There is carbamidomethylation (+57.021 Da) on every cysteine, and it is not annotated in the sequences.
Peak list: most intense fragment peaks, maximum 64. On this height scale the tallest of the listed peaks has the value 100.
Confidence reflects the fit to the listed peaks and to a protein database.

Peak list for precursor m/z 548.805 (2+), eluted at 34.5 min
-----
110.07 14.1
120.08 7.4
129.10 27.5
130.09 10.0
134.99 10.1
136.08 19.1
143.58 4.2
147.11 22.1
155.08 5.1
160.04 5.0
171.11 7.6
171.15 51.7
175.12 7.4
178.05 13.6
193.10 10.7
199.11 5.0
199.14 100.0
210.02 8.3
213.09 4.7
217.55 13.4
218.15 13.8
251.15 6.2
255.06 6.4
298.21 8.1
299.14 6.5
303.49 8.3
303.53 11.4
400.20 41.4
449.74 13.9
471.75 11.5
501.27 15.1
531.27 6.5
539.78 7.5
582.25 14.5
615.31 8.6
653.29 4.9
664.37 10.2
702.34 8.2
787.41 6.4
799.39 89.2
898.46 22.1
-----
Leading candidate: VVVPSNPADAK
ID confidence: 99%
Could also be: none close
PTMs: none
Explained intensity: 68%
Cleavages seen: 7 of 10
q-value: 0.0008
Protein: Alpha-ketoacid dehydrogenase subunit beta (KB449_11985, A0ABT6TFT4)
Location: 145-155
Observed mass: 1095.595 Da
Matched peaks: 199.14 b2 | 799.39 y8 | 171.15 a2 | 400.20 y8 2+ | 129.10 y1-H2O | 147.11 y1 | 898.46 y9 | 501.27 y5 | 582.25 internal-PSNPAD | 449.74 y9 2+ | 218.15 y2 | 130.09 y1-NH3 | 615.31 y6 | 702.34 y7 | 298.21 b3 | 299.14 internal-PSN

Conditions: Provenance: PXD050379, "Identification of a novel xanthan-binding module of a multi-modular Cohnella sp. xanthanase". The sample was prepared from Cohnella sp. The sample: strain: 56 VKM B-36720; genome: JAZDQE000000000; material: culture supernatant (secretome); extract: in-gel tryptic digest. The proteins underwent trypsin digestion. Note that the data were acquired on Q Exactive HF with HCD fragmentation.